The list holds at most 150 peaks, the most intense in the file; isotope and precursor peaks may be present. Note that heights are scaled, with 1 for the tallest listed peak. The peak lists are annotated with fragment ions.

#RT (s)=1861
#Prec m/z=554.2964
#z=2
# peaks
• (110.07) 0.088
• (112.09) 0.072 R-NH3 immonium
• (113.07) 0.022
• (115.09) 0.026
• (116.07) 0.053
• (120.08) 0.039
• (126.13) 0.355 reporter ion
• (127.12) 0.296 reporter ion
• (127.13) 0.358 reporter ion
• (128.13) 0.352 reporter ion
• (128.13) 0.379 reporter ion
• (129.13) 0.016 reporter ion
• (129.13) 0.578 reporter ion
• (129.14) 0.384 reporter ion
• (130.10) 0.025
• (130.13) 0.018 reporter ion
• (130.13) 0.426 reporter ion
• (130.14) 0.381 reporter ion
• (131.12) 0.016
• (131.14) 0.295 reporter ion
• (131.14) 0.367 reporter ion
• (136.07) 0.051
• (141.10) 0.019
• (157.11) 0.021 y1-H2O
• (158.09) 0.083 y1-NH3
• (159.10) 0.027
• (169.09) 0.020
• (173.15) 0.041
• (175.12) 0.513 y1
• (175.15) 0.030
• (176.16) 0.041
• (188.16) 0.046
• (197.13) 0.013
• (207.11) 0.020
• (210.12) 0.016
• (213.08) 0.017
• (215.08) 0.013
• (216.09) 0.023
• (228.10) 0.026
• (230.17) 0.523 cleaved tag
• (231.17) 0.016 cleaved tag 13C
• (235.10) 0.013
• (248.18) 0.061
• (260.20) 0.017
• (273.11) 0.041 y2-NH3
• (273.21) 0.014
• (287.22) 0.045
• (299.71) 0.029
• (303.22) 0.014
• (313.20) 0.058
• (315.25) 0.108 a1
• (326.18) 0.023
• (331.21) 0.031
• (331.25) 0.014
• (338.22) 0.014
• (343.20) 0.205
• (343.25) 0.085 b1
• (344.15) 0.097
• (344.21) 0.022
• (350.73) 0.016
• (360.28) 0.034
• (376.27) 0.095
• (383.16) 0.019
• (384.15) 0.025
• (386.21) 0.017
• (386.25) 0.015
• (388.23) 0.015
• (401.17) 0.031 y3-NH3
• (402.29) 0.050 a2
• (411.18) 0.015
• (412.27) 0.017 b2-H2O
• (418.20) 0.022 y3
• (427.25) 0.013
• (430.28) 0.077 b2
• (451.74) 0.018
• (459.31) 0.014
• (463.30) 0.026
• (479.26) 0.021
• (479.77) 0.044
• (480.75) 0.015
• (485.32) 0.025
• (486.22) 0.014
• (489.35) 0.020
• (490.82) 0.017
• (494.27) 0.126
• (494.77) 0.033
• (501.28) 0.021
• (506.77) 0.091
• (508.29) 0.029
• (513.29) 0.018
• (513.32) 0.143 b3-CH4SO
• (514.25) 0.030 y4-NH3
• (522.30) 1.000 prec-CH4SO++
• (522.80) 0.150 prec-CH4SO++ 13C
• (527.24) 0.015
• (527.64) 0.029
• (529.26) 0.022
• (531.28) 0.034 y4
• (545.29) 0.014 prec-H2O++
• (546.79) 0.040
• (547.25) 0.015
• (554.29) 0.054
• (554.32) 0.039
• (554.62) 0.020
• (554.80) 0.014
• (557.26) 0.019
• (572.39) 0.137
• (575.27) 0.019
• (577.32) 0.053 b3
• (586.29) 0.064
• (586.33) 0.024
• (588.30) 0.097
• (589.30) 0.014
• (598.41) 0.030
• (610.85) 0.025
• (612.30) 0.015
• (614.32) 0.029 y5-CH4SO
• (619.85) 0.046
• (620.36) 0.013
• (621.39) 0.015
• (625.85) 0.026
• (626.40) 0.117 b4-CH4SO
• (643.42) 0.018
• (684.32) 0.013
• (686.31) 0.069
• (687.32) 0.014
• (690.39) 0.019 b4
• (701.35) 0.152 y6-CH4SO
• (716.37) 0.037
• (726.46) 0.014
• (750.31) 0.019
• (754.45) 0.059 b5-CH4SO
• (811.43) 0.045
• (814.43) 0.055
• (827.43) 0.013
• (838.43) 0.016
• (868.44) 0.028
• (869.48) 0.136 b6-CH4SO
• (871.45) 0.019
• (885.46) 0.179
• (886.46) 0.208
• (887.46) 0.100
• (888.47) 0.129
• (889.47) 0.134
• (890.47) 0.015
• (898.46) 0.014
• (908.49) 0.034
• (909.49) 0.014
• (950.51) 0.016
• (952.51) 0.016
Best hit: [TMT6plex]-LSM[Oxidation]LQDR
Est. probability: 75%
Other contenders: [TMT6plex]-ISM[Oxidation]IQDR - 25%
Precursor neutral mass: 1106.578 Da

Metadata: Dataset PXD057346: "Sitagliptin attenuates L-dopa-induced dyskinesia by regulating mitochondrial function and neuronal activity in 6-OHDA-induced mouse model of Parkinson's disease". Derived from Mus musculus. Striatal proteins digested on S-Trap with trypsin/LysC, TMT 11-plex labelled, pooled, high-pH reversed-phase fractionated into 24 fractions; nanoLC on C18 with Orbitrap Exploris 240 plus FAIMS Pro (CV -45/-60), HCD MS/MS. Digestion protease: trypsin. The instrument was Orbitrap Exploris 240, and the fragmentation method was HCD.